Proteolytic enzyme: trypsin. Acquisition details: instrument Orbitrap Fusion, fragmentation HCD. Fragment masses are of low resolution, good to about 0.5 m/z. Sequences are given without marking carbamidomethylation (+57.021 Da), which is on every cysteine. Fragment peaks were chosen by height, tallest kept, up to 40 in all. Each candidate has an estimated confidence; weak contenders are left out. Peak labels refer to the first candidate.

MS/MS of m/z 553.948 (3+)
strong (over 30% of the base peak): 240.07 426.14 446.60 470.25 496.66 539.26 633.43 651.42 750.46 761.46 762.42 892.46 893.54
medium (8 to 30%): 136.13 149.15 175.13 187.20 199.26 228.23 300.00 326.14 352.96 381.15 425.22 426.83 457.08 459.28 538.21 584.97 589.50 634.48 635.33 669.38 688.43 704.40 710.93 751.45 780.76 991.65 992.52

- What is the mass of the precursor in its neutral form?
  Neutral mass = 3 × (m/z − 1.00728) = 1658.822 Da.

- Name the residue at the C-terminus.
  Arginine [R].

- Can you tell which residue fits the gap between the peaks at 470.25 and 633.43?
  gap=163.18; residue=tyrosine (Y); residue mass=163.06

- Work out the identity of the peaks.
  136.13: Y immonium
175.13: y1
352.96: y6(2+)
381.15: y7(2+)
425.22: b4-H2O
446.60: y8(2+)
470.25: y4
496.66: y9(2+)
633.43: y5
651.42: b6-H2O
669.38: b6
704.40: y6
750.46: b7-H2O
751.45: b7-H2O 13C
761.46: y7
762.42: y7 13C
892.46: y8
991.65: y9

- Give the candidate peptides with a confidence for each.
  {"QQADLIVMGAYGHTR": "secure, 99%"}

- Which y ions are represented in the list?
  y1, y4, y5, y6, y7, y8 and y9.

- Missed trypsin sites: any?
  No missed sites.